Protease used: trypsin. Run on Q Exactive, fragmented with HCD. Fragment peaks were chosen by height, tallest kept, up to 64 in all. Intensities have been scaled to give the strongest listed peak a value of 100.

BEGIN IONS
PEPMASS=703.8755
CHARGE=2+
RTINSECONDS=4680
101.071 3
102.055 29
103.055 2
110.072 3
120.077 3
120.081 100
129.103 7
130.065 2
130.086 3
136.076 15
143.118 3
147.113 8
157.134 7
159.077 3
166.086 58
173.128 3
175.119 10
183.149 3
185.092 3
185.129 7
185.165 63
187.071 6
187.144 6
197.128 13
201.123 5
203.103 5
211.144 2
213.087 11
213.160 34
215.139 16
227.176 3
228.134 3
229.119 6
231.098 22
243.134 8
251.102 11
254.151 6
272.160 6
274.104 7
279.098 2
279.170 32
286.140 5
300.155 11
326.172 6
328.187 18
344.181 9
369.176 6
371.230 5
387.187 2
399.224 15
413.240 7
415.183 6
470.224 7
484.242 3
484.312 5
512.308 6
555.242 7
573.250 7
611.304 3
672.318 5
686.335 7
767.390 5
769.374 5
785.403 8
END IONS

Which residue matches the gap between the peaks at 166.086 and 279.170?
A difference of 113.084 is observed; it matches leucine or isoleucine (L/I), residue mass 113.084.

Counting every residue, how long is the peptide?
Number of residues: 13.

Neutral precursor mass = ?
From (m/z − 1.00728) × 2 we get 1405.736 Da.

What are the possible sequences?
LVN[+0.9840]AIDSALTELF
Posterior probability: 0.99

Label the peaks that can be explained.
  102.055 Imm-E
  120.081 Imm-F
  157.134 int AI-CO
  159.077 int SA
  166.086 y1
  185.129 int AI
  185.165 a2
  187.071 int N[+0.9840]A
  187.144 int LT-CO
  197.128 int LT-H2O
  201.123 int ID-CO
  203.103 int TE-CO
  213.087 int TE-H2O
  213.160 b2
  215.139 int LT
  229.119 int ID
  231.098 int TE
  243.134 int EL
  254.151 int SAL-H2O
  272.160 int SAL
  274.104 int DSA
  279.170 y2
  286.140 int VN[+0.9840]A
  300.155 int N[+0.9840]AI
  326.172 int LTE-H2O
  328.187 b3
  344.181 int LTE
  371.230 a4
  387.187 int AIDS
  399.224 b4
  415.183 int N[+0.9840]AID
  484.312 a5
  512.308 b5
  767.390 b8-H2O
  785.403 b8